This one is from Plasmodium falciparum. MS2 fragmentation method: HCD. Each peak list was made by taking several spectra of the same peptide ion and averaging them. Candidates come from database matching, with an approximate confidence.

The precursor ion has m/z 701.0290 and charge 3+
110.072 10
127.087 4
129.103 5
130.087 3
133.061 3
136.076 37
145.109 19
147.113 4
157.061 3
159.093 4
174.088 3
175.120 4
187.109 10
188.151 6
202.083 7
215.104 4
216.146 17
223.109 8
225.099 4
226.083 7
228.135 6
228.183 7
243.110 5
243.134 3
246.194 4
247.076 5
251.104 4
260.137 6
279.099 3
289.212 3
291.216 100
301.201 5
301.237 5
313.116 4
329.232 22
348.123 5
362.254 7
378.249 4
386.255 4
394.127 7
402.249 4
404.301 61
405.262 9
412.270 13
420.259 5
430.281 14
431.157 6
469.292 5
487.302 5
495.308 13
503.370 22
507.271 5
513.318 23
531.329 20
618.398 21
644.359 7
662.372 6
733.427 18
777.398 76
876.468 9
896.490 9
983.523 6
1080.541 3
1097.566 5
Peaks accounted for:
m/z 136.076: imm(Y)
m/z 145.109: cleaved tag
m/z 174.088: int(NS-28)
m/z 187.109: int(DV-28)
m/z 188.151: a1
m/z 202.083: int(NS)
m/z 215.104: int(DV)
m/z 216.146: b1
m/z 223.109: int(SY-28)
m/z 228.135: int(VQ)
m/z 243.110: int(QN)
m/z 247.076: int(MD)
m/z 251.104: int(SY)
m/z 279.099: int(YD)
m/z 291.216: y1
m/z 301.237: a2
m/z 329.232: b2
m/z 348.123: int(TMD)
m/z 394.127: int(YDD)
m/z 404.301: y2
m/z 412.270: b3-18
m/z 430.281: b3
m/z 503.370: y3
m/z 513.318: b4-18
m/z 531.329: b4
m/z 618.398: y4
m/z 644.359: b5-18
m/z 662.372: b5
m/z 733.427: y5
m/z 777.398: b6
m/z 876.468: b7
m/z 896.490: y6
m/z 983.523: y7
m/z 1080.541: y8-17
m/z 1097.566: y8
Putative peptide: (+144.10)-AITTMDVQNSYDDVLK(+144.10)
Confidence in the match: 99%
Mods: an iTRAQ 4-plex tag on the N-terminus and an iTRAQ 4-plex tag on K16; Calculated monoisotopic mass: 2100.0653 Da; Cleavages seen: 15 of 15